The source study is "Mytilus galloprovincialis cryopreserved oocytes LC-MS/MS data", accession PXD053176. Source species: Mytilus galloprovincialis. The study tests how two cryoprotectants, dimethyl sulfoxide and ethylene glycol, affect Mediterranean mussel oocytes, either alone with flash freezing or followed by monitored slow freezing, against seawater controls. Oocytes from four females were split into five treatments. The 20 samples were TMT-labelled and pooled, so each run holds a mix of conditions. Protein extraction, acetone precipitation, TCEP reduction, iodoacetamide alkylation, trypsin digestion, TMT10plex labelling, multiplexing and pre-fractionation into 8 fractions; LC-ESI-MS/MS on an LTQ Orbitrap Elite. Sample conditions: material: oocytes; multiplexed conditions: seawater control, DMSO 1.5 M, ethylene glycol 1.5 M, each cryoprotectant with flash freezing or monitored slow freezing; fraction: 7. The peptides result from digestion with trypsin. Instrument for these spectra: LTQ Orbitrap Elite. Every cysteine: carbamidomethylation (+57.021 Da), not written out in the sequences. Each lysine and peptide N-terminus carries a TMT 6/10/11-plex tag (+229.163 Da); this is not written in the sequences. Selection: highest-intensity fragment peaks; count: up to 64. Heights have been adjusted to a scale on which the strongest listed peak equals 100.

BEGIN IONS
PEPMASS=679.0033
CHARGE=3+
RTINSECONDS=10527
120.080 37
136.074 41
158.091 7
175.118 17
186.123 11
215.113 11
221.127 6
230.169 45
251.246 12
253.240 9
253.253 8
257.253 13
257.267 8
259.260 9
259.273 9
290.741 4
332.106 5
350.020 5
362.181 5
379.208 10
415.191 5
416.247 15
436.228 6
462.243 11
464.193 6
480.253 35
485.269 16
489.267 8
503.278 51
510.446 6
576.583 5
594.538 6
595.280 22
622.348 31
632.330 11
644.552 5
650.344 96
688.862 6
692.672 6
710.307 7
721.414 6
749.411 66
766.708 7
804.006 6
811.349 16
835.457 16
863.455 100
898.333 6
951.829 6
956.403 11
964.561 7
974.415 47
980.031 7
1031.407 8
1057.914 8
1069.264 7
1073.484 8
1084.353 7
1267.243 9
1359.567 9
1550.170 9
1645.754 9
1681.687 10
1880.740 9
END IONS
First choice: WSFVNVVYTDDTFGR
Probability correct: 99%
Close rivals: none
Modifications: only the fixed ones
Elemental formula: C92[13C]4H136N21[15N]O27
Calculated monoisotopic mass: 2034.0050 Da
Precursor mass error: -8.3 ppm
Matched intensity: 73%
Backbone bonds with an ion: 13 of 14
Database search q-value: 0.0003
Organism: Mytilus galloprovincialis
Observed mass: 2033.988 Da
Order taken from the database: F13-G14
Assigned peaks:
mz,ion
175.118,y1 +R
379.208,y3 +FG
480.253,y4 +T
595.280,y5 +D
710.307,y6 +D
811.349,y7 +T
974.415,y8 +Y
1073.484,y9 +V
416.247,b1 +W
503.278,b2 +S
650.344,b3 +F
749.411,b4 +V
863.455,b5 +N
158.091,y1-NH3
215.113,y2-NH3
362.181,y3-NH3
462.243,y4-H2O
956.403,y8-H2O
485.269,b2-H2O
632.330,b3-H2O
622.348,a3
721.414,a4
835.457,a5
332.106,internal TDD
120.080,imm F
136.074,imm Y
230.169,cleaved tag